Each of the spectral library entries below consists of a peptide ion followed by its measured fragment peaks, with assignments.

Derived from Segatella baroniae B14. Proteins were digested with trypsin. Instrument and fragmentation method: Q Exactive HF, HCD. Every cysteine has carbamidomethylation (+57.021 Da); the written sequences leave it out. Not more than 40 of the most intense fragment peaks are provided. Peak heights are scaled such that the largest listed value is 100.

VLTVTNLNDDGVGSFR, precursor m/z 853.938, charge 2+
173.128 (int. 21.3) <int(TV-CO)>
175.119 (int. 8.8) <y1>
185.165 (int. 38.3) <a2>
201.123 (int. 15.8) <int(TV)>
211.144 (int. 5.7)
213.159 (int. 39.3) <b2>
215.139 (int. 6.7) <int(LT)>
216.098 (int. 7.7) <int(TN)>
284.160 (int. 7.8) <int(TVT-H2O)>
296.196 (int. 56.3) <b3-H2O>
302.171 (int. 7.6) <int(TVT)>
303.202 (int. 11.7)
314.207 (int. 34.5) <b3>
322.187 (int. 7.1) <y2>
324.228 (int. 9.9)
326.171 (int. 6.1)
367.270 (int. 11.2)
395.262 (int. 14.8) <b4-H2O>
397.243 (int. 8.8)
409.219 (int. 6.6) <y3>
416.286 (int. 7.5)
423.298 (int. 5.8)
439.254 (int. 17.2)
466.240 (int. 30.4) <y4>
496.312 (int. 5.7) <b5-H2O>
552.339 (int. 23.6)
565.310 (int. 5.8) <y5>
622.330 (int. 63.3) <y6>
626.423 (int. 48.9)
651.407 (int. 16.1)
737.357 (int. 31.8) <y7>
949.398 (int. 9.4) <y9-NH3>
966.426 (int. 82.5) <y9>
1079.510 (int. 42.2) <y10>
1176.526 (int. 9.9) <y11-NH3>
1193.553 (int. 56.2) <y11>
1277.579 (int. 13.3) <y12-NH3>
1294.601 (int. 100.0) <y12>
1393.669 (int. 22.3) <y13>
1494.719 (int. 25.0) <y14>
Confidence: almost certain, 99%

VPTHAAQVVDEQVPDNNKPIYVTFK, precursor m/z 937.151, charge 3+
245.076 (int. 8.5) <int(DE)>
294.181 (int. 8.5) <y2>
373.134 (int. 8.0) <int(DEQ)>
395.228 (int. 14.5) <y3>
472.203 (int. 5.5) <int(VDEQ)>
506.272 (int. 8.2) <b5>
509.769 (int. 11.9) <b10++>
552.239 (int. 6.1)
569.267 (int. 11.6) <int(PDNNK)>
574.291 (int. 10.8) <b11++>
577.309 (int. 6.5) <b6>
582.803 (int. 9.2)
638.320 (int. 11.9) <b12++>
657.360 (int. 7.1) <y5>
705.367 (int. 21.5) <b7>
709.870 (int. 7.5) <y12-NH3++>
718.382 (int. 50.2) <y12++>
767.917 (int. 6.1) <y13++>
779.405 (int. 6.0)
804.435 (int. 33.9) <b8>
867.499 (int. 47.4) <y7>
903.504 (int. 29.0) <b9>
904.493 (int. 16.1)
905.443 (int. 10.6)
919.456 (int. 6.4)
942.469 (int. 7.5)
995.596 (int. 6.2) <y8>
1018.529 (int. 21.0) <b10>
1041.533 (int. 15.7)
1142.582 (int. 6.5)
1147.573 (int. 20.7) <b11>
1152.598 (int. 5.5) <y20++>
1223.676 (int. 7.7) <y10>
1259.575 (int. 7.6)
1275.632 (int. 38.4) <b12>
1374.700 (int. 31.9) <b13>
1417.752 (int. 5.8) <y12-H2O>
1418.735 (int. 12.2) <y12-NH3>
1435.756 (int. 100.0) <y12>
1534.830 (int. 6.3) <y13>
Confidence: almost certain, 99%

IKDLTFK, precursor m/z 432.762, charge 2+
69.071 (int. 4.8)
70.066 (int. 1.7)
72.081 (int. 2.6)
84.081 (int. 23.2) <immonium K-NH3>
86.097 (int. 74.0) <immonium L/I>
120.081 (int. 5.4) <immonium F>
129.094 (int. 1.8)
129.102 (int. 100.0) <y1-H2O>
130.086 (int. 8.7) <y1-NH3>
147.113 (int. 16.7) <y1>
175.119 (int. 1.9)
187.144 (int. 4.8) <int(LT-CO)>
197.165 (int. 1.8)
200.139 (int. 1.8)
201.123 (int. 2.0) <int(DL-CO)>
215.139 (int. 3.5) <int(LT)>
218.150 (int. 11.0)
221.128 (int. 1.6)
225.160 (int. 1.8) <b2-NH3>
229.118 (int. 3.1) <int(DL)>
242.186 (int. 3.2) <b2>
244.129 (int. 1.5) <int(KD)>
276.171 (int. 2.1) <y2-H2O>
294.181 (int. 12.4) <y2>
312.155 (int. 5.6) <int(DLT-H2O)>
330.166 (int. 5.4) <int(DLT)>
357.213 (int. 3.1) <b3>
367.708 (int. 11.2) <y6-NH3++>
376.221 (int. 13.8) <y6++>
395.229 (int. 8.9) <y3>
440.251 (int. 1.7)
458.260 (int. 2.0) <int(KDLT)>
459.219 (int. 2.5)
508.313 (int. 8.3) <y4>
587.319 (int. 1.6)
605.329 (int. 4.1) <y5-H2O>
606.319 (int. 1.6) <y5-NH3>
623.340 (int. 33.6) <y5>
733.422 (int. 1.6) <y6-H2O>
751.435 (int. 17.2) <y6>
Confidence: almost certain, 99%